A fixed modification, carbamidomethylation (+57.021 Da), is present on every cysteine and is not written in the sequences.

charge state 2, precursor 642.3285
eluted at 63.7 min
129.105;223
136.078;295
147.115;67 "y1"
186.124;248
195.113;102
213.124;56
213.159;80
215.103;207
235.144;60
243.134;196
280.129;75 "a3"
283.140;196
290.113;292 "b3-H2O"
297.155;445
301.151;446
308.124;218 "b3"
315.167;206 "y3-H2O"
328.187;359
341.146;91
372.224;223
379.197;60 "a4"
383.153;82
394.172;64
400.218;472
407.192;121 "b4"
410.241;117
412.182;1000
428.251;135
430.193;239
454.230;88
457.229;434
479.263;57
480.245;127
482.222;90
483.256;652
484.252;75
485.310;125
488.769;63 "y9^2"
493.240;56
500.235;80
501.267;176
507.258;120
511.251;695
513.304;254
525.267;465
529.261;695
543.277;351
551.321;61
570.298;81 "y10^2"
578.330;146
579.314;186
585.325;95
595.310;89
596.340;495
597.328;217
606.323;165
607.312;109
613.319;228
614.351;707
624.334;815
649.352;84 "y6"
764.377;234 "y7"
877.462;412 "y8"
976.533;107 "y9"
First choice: GSYVLN[Deamidated]STKGEK, 85%
Modifications: deamidation on N6; Precursor error: +1.5 ppm; Cleavages seen: 6 of 11; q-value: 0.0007; Precursor neutral mass: 1282.642 Da; Order not fixed by the main ion series: G1-S2, S7-E11

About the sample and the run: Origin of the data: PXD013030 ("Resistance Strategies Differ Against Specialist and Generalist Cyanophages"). Recorded for this sample: organism: Synechococcus; treatment: cyanophage infection. Digestion protease: trypsin. Spectra were recorded on Q Exactive using HCD fragmentation.